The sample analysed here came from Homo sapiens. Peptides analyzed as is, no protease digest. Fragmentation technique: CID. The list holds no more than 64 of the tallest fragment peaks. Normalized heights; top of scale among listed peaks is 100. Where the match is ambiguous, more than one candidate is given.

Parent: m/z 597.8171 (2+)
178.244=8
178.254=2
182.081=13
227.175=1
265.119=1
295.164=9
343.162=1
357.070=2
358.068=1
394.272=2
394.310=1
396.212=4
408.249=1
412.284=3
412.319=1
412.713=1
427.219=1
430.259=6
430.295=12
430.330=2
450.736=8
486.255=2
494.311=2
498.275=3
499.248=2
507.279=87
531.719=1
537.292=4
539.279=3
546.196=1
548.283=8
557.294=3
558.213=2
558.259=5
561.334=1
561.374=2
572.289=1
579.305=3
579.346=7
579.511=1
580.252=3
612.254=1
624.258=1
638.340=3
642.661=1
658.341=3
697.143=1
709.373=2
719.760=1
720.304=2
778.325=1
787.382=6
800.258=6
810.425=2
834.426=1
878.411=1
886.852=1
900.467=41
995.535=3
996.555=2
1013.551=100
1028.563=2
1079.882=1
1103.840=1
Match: SPSLTATEIIY
Estimated confidence: confident
Elemental formula: C54H87N11O19 | Calculated monoisotopic mass: 1193.6180 Da | Precursor mass error: +1.4 ppm | Matched intensity: 48% | Stretches of unproven order: S1-L4
Annotation:
y1: 182.08
y2: 295.16
y3: 408.25
y4: 537.29
y5: 638.34
y6: 709.37
y7: 810.43
b5: 486.26
b6: 557.29
b7: 658.34
b8: 787.38
b9: 900.47
b10: 1013.55
b6-H2O: 539.28
b10-H2O: 995.54
int(II): 227.18